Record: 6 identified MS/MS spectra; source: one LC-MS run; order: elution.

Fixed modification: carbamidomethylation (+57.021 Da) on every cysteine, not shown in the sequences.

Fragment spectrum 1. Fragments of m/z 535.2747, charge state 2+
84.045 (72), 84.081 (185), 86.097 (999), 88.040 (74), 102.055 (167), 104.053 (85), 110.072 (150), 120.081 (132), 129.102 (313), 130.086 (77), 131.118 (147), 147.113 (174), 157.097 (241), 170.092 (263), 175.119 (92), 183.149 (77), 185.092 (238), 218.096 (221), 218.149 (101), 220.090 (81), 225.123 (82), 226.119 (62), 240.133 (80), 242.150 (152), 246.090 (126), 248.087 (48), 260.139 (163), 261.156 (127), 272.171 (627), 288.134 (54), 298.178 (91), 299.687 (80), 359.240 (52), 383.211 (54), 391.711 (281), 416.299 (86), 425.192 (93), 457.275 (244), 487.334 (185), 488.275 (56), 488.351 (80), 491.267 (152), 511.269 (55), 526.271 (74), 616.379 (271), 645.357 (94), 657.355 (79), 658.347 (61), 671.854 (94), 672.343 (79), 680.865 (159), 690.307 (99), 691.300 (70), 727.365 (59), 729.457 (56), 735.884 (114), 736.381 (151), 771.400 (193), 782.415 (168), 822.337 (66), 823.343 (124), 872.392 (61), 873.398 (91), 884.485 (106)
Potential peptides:
1) TWHLQGEAK - 99%
Residues whose order the peaks leave open: T1-W2, L4-E7
Assigned peaks: 84.045 imm. E-18 | 84.081 imm. K-17 | 86.097 imm. L/I | 102.055 imm. E | 110.072 imm. H | 129.102 y1-18 | 130.086 y1-17 | 147.113 y1 | 218.149 y2 | 260.139 a2 | 288.134 b2 | 391.711 y7^2+ | 425.192 b3 | 526.271 prec-18^2+ | 645.357 y6 | 782.415 y7

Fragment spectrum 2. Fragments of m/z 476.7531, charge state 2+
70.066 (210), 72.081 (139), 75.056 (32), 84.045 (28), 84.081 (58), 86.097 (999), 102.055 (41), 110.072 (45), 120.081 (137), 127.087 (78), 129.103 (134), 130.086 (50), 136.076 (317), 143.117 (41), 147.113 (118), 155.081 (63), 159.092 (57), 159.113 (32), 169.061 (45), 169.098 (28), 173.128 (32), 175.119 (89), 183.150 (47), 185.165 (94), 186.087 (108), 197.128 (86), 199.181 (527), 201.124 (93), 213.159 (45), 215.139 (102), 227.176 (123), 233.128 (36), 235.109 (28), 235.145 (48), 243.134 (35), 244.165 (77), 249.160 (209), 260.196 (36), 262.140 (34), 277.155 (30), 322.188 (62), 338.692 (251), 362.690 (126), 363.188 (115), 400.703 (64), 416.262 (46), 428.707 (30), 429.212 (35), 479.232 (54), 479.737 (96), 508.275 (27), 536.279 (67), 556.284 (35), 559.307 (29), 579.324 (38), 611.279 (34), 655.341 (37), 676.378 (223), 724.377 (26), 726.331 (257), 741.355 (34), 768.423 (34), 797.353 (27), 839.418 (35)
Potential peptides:
1) LISFETDK - 98%
Residues whose order the peaks leave open: S3-E5
Assigned peaks: 84.045 imm. E-18 | 84.081 imm. K-17 | 86.097 imm. L/I | 102.055 imm. E | 120.081 imm. F | 129.103 y1-18 | 130.086 y1-17 | 147.113 y1 | 199.181 a2 | 227.176 b2 | 262.140 y2 | 363.188 y3 | 726.331 y6 | 839.418 y7

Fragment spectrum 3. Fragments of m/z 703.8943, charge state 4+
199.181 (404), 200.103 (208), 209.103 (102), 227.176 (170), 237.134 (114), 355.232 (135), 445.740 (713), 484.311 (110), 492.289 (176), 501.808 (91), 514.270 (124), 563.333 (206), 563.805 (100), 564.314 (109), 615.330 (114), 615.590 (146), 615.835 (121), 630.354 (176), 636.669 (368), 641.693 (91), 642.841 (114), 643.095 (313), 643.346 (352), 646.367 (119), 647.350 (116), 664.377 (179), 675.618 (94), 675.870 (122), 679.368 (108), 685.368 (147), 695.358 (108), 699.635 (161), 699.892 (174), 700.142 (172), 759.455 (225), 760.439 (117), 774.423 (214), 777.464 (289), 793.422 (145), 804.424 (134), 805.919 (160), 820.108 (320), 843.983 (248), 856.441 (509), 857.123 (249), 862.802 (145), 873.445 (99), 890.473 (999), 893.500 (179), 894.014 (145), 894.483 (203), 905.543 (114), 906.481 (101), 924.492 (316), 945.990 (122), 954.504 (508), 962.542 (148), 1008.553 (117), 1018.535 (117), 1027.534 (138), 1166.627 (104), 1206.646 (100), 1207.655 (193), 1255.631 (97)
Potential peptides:
1) LLQHATIKPVTNQIEVHPYLNQQK - 99%
Residues whose order the peaks leave open: N12-I14, L20-K24
Assigned peaks: 199.181 a2 | 209.103 int. HA | 227.176 b2 | 237.134 int. VH | 355.232 b3 | 445.740 y7^2+ | 492.289 b4 | 501.808 b9^2+ | 514.270 y8^2+ | 563.333 b5 | 563.805 y9^2+ | 630.354 y5 | 636.669 y16^3+ | 641.693 b17^3+ | 646.367 b6-18 | 647.350 b6-17 | 664.377 b6 | 675.618 y23^4+ | 675.870 y11-18^2+ | 679.368 y17^3+ | 699.635 prec-17^4+ | 699.892 prec-17^4+ isotope | 700.142 prec-17^4+ 2nd isotope | 759.455 b7-18 | 760.439 b7-17 | 774.423 y20^3+ | 777.464 b7 | 793.422 y6 | 805.919 y13^2+ | 820.108 y21^3+ | 843.983 b15^2+ | 856.441 y14^2+ | 862.802 y22^3+ | 873.445 y7-17 | 890.473 y7 | 893.500 b16^2+ | 905.543 b8 | 945.990 y16-17^2+ | 954.504 y16^2+ | 1018.535 y17^2+ | 1027.534 y8 | 1255.631 y10

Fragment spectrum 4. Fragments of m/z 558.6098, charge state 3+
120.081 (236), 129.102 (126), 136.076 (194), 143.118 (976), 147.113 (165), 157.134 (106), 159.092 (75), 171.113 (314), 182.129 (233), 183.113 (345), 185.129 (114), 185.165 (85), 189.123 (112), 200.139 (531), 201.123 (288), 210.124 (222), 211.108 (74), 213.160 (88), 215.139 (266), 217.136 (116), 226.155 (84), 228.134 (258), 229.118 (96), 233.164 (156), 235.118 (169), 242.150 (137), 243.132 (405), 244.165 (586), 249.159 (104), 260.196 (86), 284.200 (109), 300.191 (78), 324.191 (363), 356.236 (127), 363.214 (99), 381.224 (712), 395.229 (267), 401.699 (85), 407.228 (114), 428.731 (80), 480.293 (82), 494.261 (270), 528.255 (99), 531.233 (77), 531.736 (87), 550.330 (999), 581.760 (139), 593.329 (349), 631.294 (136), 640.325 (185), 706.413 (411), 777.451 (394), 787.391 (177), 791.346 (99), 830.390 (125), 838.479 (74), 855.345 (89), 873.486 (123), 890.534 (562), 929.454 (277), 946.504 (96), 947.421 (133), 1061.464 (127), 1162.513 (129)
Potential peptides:
1) GIIEVTNCFCVPHK - 95%
2) GIIEVTNCFCVHPK - 5%
The order of two neighbouring residues is in doubt.
Residues whose order the peaks leave open: G1-I2, P12-H13
Assigned peaks under the best match: 120.081 imm. F | 129.102 y1-18 | 143.118 a2 | 147.113 y1 | 171.113 b2 | 284.200 b3 | 363.214 y3-18 | 381.224 y3 | 395.229 b4-18 | 480.293 y4 | 531.233 y8^2+ | 531.736 y8^2+ isotope | 581.760 y9^2+ | 631.294 y10^2+ | 640.325 y5 | 787.391 y6 | 947.421 y7 | 1061.464 y8 | 1162.513 y9
Looks chimeric with: QVLALVSYPK/2 at m/z 559.33, with 228.134 b2 | 244.165 y2 | 407.228 y3 | 494.261 y4 | 593.329 y5 | 706.413 y6 | 777.451 y7 | 890.534 y8

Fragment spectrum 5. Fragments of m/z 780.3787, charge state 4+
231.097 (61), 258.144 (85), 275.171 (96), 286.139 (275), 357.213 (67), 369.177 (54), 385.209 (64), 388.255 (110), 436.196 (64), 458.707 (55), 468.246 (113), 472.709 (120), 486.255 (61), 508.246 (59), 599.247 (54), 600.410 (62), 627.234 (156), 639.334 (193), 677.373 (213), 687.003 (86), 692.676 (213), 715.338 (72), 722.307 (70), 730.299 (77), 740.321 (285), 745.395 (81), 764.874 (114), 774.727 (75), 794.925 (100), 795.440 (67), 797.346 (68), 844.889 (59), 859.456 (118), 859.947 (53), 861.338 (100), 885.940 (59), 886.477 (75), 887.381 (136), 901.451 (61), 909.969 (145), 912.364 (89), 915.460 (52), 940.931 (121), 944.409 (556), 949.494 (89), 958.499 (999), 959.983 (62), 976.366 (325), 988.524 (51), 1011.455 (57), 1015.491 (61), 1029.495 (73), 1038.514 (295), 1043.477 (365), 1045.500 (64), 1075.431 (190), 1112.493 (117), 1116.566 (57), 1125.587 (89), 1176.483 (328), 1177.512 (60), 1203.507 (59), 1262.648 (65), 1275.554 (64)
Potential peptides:
1) SGHETDIFGVCPTEVVQHHESGDLVIQK - 99%
Residues whose order the peaks leave open: S1-D6, V16-Q17, E20-D23, L24-V25, Q27-K28
Assigned peaks: 231.097 int. ET | 258.144 y2-17 | 275.171 y2 | 286.139 int. GDL | 385.209 int. GDLV | 388.255 y3 | 472.709 b9^2+ | 486.255 y9-17^2+ | 600.410 y5 | 627.234 b6 | 639.334 y17^3+ | 692.676 y18^3+ | 722.307 b7-18 | 740.321 b7 | 745.395 y13^2+ | 794.925 y14^2+ | 859.456 y15^2+ | 887.381 b8 | 901.451 y16-17^2+ | 909.969 y16^2+ | 944.409 b9 | 949.494 y17-18^2+ | 958.499 y17^2+ | 988.524 y9 | 1015.491 a10 | 1038.514 y18^2+ | 1043.477 b10 | 1116.566 y20^2+ | 1125.587 y10 | 1203.507 b11 | 1262.648 y11

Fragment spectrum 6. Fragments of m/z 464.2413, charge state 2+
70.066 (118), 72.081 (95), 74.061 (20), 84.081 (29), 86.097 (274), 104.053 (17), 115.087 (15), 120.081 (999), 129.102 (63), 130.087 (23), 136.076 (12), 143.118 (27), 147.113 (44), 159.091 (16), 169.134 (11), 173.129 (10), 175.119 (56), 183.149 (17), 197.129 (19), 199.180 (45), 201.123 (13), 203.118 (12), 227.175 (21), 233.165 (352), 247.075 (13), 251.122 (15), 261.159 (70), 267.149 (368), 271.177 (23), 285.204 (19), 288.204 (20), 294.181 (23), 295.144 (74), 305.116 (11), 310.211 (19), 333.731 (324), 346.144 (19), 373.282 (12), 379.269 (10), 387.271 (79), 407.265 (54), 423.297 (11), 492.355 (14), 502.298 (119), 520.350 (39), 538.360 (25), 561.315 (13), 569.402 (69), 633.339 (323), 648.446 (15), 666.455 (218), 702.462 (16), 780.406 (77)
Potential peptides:
1) FFMDVIR - 99%
Residues whose order the peaks leave open: none
Assigned peaks: 72.081 imm. V | 86.097 imm. L/I | 104.053 imm. M | 120.081 imm. F | 175.119 y1 | 247.075 int. MD | 267.149 a2 | 271.177 y2-17 | 288.204 y2 | 295.144 b2 | 346.144 int. MDV | 387.271 y3 | 502.298 y4 | 633.339 y5 | 780.406 y6

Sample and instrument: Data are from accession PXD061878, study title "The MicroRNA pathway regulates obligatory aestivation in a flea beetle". The biological material was derived from Psylliodes chrysocephalus. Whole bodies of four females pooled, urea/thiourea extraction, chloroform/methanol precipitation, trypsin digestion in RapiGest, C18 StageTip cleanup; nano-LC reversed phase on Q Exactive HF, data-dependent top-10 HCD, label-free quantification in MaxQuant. Recorded for this sample: material: whole body, adult females (pool of 4). Proteolytic enzyme: trypsin. The fragments were produced by HCD.